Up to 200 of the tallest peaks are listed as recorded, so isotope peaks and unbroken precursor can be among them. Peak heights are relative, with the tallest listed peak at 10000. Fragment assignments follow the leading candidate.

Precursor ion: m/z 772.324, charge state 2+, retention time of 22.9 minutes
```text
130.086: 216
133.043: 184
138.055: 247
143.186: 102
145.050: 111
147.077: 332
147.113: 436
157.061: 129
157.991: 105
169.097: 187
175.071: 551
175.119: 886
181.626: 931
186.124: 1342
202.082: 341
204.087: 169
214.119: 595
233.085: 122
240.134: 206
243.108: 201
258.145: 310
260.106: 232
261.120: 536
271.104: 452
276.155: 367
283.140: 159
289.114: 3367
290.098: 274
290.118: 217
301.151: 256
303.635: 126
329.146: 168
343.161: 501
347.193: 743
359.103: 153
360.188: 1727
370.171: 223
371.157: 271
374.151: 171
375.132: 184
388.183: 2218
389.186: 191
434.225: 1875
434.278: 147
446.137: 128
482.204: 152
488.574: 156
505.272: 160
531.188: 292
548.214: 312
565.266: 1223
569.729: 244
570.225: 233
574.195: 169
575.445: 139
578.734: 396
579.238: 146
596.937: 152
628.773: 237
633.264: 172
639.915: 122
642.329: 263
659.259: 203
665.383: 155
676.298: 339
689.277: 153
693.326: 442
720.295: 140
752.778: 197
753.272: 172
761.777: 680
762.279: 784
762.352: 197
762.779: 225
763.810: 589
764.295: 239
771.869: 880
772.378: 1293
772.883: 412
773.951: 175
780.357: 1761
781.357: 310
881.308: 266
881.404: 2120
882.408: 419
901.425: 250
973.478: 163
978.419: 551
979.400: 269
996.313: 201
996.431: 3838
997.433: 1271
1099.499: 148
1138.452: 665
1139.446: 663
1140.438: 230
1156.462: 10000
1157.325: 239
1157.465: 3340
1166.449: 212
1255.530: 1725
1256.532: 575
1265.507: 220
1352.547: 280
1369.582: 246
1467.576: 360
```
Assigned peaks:
- 130.09: y1-NH3
- 133.04: imm. C(cam)
- 147.08: a2
- 147.11: y1
- 157.06: b2-H2O
- 175.07: b2
- 186.12: internal NV-CO
- 202.08: internal SN
- 214.12: internal NV
- 258.15: y2-H2O
- 260.11: internal VC(+57.02)
- 261.12: a3
- 271.10: b3-H2O
- 276.16: y2
- 283.14: internal SNV-H2O
- 289.11: b3
- 290.12: internal MSA
- 301.15: internal SNV
- 347.19: y3
- 360.19: a4
- 370.17: b4-H2O
- 371.16: b4-NH3
- 374.15: internal NVC(+57.02)
- 375.13: internal VC(+57.02)D
- 388.18: b4
- 389.19: b4 isotope
- 434.23: y4
- 531.19: b5-NH3
- 548.21: b5
- 565.27: y5
- 569.73: y10-H2O 2+
- 578.73: y10 2+
- 579.24: y10 2+ isotope
- 676.30: y6-NH3
- 693.33: y6
- 720.30: y13-NH3 2+
- 762.35: y7-H2O
- 763.81: p-NH3 2+
- 764.30: b7
- 780.36: y7
- 781.36: y7 isotope
- 881.40: y8
- 882.41: y8 isotope
- 978.42: y9-H2O
- 979.40: y9-NH3
- 996.43: y9
- 997.43: y9 isotope
- 1138.45: y10-H2O
- 1139.45: y10-H2O isotope
- 1156.46: y10
- 1157.47: y10 isotope
- 1255.53: y11
- 1256.53: y11 isotope
- 1352.55: y12-NH3
- 1369.58: y12
Top candidate: SSNVC(+57.02)DTSQMSAEK
Confidence: 99%
Other contenders: -
Chemical formula: C58H98N18O27S2 | Calculated monoisotopic mass: 1542.6290 Da | Intensity explained: 78% | Bonds covered: 12 of 13 | Measured neutral mass: 1542.633 Da | Order not fixed by the main ion series: none

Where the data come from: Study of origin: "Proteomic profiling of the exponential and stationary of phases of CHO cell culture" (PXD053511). The sample comes from Cricetulus griseus. Conditions of this sample: strain: CHO-K1GS (non-antibody producing); material: cell pellet; medium: CD FortiCHO with 4 mM L-glutamine; treatment: cycloheximide before harvest; dose: 100 µg/ml for 5 min; time: 96 h (exponential phase). Proteins were digested with trypsin. The measurements used Orbitrap Eclipse as the mass spectrometer and HCD for fragmentation.